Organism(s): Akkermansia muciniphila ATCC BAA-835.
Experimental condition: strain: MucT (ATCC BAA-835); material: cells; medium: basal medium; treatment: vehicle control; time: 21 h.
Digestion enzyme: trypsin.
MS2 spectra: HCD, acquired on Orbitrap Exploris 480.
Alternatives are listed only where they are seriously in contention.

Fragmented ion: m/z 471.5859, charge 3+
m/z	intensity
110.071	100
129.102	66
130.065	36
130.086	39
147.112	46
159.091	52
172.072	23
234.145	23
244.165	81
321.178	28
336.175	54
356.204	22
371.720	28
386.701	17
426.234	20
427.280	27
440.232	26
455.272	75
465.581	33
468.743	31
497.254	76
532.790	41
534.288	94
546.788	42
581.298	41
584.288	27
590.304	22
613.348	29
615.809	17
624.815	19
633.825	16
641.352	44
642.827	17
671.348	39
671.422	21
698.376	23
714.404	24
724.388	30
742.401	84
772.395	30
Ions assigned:
y1: 147.11
y2: 234.15
y3: 321.18
y6: 534.29
y7: 671.35
y7(2+): 336.18
y8: 772.40
y8(2+): 386.70
b3: 356.20
b4: 455.27
b5: 641.35
b6: 742.40
b7(2+): 440.23
b8(2+): 468.74
b9(2+): 497.25
b10(2+): 546.79
b11(2+): 590.30
b12(2+): 633.83
y1-18: 129.10
y1-17: 130.09
b6-18: 724.39
b11-18(2+): 581.30
b12-18(2+): 624.82
a4: 427.28
a6: 714.40
prec-18(3+): 465.58
immonium H: 110.07
immonium W: 159.09
Sequences that fit:
- RAQVWTHGGVSSK [99%]
Mods: none | Error: +2.7 ppm | Intensity explained: 77% | Bond coverage: 10 of 12 | Protein match: beta-N-acetylhexosaminidase (Amuc_1032, B2UQX3) | Residues: 232-244 | Precursor neutral mass: 1411.736 Da | Stretches of unproven order: R1-Q3